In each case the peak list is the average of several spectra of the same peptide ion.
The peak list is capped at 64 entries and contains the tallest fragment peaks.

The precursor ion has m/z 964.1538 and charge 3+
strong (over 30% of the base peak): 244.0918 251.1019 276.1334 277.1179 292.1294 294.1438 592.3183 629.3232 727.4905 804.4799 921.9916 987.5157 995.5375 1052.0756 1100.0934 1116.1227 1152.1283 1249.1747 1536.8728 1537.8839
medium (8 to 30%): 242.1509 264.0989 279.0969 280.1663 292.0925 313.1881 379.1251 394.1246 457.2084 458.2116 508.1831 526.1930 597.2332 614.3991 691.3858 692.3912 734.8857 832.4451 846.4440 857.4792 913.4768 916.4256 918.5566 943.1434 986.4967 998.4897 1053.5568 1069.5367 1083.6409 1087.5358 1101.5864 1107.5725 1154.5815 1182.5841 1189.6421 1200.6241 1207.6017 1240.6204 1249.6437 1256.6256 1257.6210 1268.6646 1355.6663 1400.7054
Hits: {"DYDPSLPELAHDPDQ[Deamidated]IEQVLLNIVR": "probable", "DYDPSLPELAHDPDQIEQ[Deamidated]VLLNIVR": "outside chance"}
Positional isomers that this scan does not fully resolve.
Theoretical neutral mass: 2889.4396 Da
Share of listed intensity explained: 24%
Bonds covered: 9 of 24
Protein match: Sensory histidine kinase/phosphatase NtrB (glnL, P0AFB5)
Location: 223-247
Order not shown by the fragments: D1-Y2, S5-P7, L9-D12, P13-I16, E17-V19, L21-R25
Fragment matches (best match): a2 251.1019 | b2 279.0969 | b3 394.1246 | y5 614.3991 | y6 727.4905 | y16-H2O++ 921.9916 | y17++ 987.5157 | y18++ 1052.0756 | y9 1083.6409 | y21++ 1200.6241 | y22-NH3++ 1240.6204 | y22++ 1249.1747 | y13 1537.8839

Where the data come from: Source species: Escherichia coli. Ion dissociation was performed by HCD.